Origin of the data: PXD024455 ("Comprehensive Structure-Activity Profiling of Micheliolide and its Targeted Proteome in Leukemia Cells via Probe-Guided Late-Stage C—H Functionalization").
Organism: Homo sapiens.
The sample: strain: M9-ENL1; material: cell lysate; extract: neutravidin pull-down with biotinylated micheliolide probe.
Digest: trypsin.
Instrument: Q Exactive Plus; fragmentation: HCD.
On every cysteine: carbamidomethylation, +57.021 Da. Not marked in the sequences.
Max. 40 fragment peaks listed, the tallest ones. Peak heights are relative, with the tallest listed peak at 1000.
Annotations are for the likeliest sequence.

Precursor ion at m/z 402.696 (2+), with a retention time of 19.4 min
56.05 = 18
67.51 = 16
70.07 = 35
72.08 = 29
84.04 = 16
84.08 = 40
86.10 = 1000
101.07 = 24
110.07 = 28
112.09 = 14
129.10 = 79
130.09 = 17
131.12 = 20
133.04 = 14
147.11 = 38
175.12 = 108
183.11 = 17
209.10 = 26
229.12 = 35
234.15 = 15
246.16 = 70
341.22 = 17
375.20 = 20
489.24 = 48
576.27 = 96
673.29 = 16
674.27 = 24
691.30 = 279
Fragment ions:
175.12 y1
246.16 y2
375.20 y3
489.24 y4
576.27 y5
691.30 y6
229.12 b2
673.29 y6-H2O
674.27 y6-NH3
84.04 Imm-E-H2O
86.10 Imm-L/I
112.09 Imm-R-NH3
Sequences that fit: {"LN(+0.98)SNEAR": "99%"}
Elemental formula: C31H53N11O14
Matched intensity: 80%
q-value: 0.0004
Protein: DNA-dependent protein kinase catalytic subunit (PRKDC, P78527)
Species: Homo sapiens
Neutral mass: 803.377 Da